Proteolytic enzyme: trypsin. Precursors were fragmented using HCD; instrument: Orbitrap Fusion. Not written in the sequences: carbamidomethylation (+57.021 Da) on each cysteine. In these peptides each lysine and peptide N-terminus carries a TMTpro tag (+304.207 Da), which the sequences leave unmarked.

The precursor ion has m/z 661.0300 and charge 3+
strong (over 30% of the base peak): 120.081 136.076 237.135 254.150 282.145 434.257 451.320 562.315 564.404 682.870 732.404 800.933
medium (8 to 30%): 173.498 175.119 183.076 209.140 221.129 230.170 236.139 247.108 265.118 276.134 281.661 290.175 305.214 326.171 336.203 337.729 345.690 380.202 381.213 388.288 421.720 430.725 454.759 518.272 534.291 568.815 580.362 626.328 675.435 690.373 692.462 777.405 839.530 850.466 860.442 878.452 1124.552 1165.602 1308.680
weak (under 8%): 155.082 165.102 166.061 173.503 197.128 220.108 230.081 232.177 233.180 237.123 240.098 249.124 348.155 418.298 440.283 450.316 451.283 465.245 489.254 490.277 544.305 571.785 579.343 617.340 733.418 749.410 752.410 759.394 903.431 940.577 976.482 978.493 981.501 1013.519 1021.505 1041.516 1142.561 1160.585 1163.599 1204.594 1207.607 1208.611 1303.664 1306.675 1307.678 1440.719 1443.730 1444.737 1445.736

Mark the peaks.
451.320: y1, 564.404: y2, 692.462: y3, 839.530: y4, 940.577: y5, 434.257: b1, 562.315: b2, 690.373: b3, 777.405: b4, 878.452: b5, 1041.516: b6, 1142.561: b7, 675.435: y3-NH3, 544.305: b2-H2O, 759.394: b4-H2O, 860.442: b5-H2O, 1124.552: b7-H2O, 749.410: a4, 1013.519: a6, 120.081: immonium F, 136.076: immonium Y, 305.214: whole tag

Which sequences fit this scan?
1. EQQSTYTFQLK 90%

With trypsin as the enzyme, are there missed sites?
Zero missed sites.

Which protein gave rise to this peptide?
Protocadherin 1 (Pcdh1, A0A8I5XVV3), residues 669 to 679; it is shared, with other genes numbering 1.

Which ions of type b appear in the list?
b1, b2, b3, b4, b5, b6 and b7.